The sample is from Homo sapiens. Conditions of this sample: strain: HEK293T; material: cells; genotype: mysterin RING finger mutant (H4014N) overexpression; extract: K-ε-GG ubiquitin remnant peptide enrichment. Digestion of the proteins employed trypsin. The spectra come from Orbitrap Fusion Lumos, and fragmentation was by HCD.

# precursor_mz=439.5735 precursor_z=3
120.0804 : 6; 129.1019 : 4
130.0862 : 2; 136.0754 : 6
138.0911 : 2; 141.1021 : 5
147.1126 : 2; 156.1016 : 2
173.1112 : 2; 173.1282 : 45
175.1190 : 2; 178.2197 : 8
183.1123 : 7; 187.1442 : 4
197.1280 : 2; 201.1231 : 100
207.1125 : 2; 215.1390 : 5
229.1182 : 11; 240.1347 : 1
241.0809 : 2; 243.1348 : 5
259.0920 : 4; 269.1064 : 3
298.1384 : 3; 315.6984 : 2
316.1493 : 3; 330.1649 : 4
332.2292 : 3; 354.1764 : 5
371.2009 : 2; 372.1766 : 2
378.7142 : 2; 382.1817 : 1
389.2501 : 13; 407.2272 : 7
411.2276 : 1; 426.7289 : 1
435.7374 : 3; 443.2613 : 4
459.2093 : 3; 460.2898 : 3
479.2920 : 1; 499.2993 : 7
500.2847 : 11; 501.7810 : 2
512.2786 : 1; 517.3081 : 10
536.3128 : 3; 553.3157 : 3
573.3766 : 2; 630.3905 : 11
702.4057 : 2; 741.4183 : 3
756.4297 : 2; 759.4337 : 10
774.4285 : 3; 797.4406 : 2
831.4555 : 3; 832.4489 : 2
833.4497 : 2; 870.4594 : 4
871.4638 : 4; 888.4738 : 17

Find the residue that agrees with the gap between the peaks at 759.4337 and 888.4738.
The step is 129.0401; glutamate (E) has residue mass 129.0426 and matches it.

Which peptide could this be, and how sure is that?
DLSLEEIQK[GG]K - 99%

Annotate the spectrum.
y(1)-H2O = 129.1019 | y(1)-NH3 = 130.0862 | y(1) = 147.1126 | a(2) = 201.1231 | internal LE-CO = 215.1390 | b(2) = 229.1182 | internal EE-H2O = 241.0809 | internal LE = 243.1348 | internal EE = 259.0920 | b(3)-H2O = 298.1384 | y(4) 2+ = 315.6984 | b(3) = 316.1493 | internal SLE = 330.1649 | internal QK[GG] = 371.2009 | internal LEE = 372.1766 | y(2) = 389.2501 | b(4)-H2O = 411.2276 | y(6)-H2O 2+ = 435.7374 | internal SLEE = 459.2093 | y(3)-H2O = 499.2993 | y(3)-NH3 = 500.2847 | y(3) = 517.3081 | y(4) = 630.3905 | y(5)-H2O = 741.4183 | y(5) = 759.4337 | y(6)-H2O = 870.4594 | y(6)-H2O isotope = 871.4638 | y(6) = 888.4738

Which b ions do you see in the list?
b2 and b3.